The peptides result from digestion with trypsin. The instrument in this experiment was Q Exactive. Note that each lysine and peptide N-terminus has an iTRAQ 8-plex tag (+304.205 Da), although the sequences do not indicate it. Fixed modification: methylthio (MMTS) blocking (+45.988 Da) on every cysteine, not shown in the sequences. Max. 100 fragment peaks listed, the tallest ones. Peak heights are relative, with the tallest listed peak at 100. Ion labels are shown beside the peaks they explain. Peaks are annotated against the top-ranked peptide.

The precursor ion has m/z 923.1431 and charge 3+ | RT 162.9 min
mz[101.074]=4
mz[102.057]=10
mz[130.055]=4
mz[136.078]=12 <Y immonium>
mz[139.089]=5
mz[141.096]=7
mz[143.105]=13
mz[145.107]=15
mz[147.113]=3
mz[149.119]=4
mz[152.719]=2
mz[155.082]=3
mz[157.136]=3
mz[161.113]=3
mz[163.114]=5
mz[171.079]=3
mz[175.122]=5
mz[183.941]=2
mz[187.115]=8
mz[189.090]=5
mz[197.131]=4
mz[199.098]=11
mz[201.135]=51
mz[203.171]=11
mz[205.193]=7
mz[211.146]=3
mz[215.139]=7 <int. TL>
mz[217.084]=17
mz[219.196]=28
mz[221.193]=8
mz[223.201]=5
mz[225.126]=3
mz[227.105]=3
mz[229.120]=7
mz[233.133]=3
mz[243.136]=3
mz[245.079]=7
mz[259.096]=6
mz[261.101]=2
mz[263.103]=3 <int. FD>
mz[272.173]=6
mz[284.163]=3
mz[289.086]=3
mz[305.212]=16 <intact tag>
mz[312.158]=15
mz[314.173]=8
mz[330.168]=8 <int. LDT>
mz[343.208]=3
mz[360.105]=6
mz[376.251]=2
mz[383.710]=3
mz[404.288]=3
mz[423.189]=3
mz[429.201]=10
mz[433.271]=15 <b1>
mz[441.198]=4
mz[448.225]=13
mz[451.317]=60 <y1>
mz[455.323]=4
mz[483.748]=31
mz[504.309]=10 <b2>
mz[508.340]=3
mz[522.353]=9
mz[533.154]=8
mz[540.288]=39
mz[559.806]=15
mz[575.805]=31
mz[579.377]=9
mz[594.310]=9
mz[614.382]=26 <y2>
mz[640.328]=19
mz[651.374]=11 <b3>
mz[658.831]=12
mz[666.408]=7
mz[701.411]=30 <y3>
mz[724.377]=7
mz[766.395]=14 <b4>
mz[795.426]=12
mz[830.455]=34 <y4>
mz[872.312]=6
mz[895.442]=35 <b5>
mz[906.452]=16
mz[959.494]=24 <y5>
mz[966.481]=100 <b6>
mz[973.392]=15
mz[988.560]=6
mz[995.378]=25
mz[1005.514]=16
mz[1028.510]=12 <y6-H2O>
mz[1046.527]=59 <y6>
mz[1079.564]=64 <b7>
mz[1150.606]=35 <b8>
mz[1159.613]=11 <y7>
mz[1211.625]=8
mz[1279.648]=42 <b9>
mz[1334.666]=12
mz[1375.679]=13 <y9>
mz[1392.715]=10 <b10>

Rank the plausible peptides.
QAFDEAIAELDTLSEESYK
Est. probability: 0.99

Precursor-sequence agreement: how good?
Taking 923.1426 as the calculated m/z, the error equals +0.5 ppm.

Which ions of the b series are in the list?
b1, b2, b3, b4, b5, b6, b7, b8, b9 and b10.